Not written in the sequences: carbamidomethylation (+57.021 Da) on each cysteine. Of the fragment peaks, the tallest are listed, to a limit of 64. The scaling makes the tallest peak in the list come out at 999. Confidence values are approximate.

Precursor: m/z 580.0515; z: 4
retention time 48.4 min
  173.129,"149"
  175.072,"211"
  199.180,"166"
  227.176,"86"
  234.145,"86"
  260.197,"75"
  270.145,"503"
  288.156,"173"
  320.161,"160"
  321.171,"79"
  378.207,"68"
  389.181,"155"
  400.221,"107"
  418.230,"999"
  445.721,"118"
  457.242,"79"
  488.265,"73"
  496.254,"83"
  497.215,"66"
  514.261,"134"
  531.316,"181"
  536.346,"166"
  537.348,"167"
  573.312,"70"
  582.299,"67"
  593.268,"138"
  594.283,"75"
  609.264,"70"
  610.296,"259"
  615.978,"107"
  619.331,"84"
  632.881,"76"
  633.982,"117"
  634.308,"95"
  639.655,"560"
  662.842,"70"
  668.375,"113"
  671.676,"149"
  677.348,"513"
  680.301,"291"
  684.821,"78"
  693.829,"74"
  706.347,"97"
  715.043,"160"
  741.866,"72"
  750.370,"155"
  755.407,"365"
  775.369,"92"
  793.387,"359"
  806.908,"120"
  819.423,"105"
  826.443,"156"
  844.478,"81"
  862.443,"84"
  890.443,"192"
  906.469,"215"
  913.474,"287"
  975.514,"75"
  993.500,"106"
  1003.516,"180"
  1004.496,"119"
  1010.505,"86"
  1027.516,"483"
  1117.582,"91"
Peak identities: y2 = 234.145; y4 = 418.230; y5 = 531.316; y6 = 668.375; y7 = 755.407; y7^2+ = 378.207; y8 = 826.443; y9 = 913.474; y9^2+ = 457.242; y10 = 1027.516; y10^2+ = 514.261; y12^2+ = 619.331; y13^2+ = 662.842; y17^3+ = 615.978; y18^3+ = 639.655; y19^3+ = 677.348; y20^3+ = 715.043; b2 = 175.072; b3 = 288.156; b9 = 993.500; y4-H2O = 400.221; b3-H2O = 270.145; int LL-CO = 199.180; int LL = 227.176
Rank 1: SSLLASRYDSPINSASHIPSSK
Est. probability: 0.99
Other candidates: none
PTMs: none | Calculated monoisotopic mass: 2316.1710 Da | Error: +2.5 ppm | Bond coverage: 14 of 21

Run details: The sample comes from Homo sapiens. Sample conditions: strain: U2OS; treatment: hydroxyurea; time: 2 h; extract: His10-SUMO-2 conjugate purification (denaturing). The protease here was trypsin. The spectra were recorded with HCD fragmentation.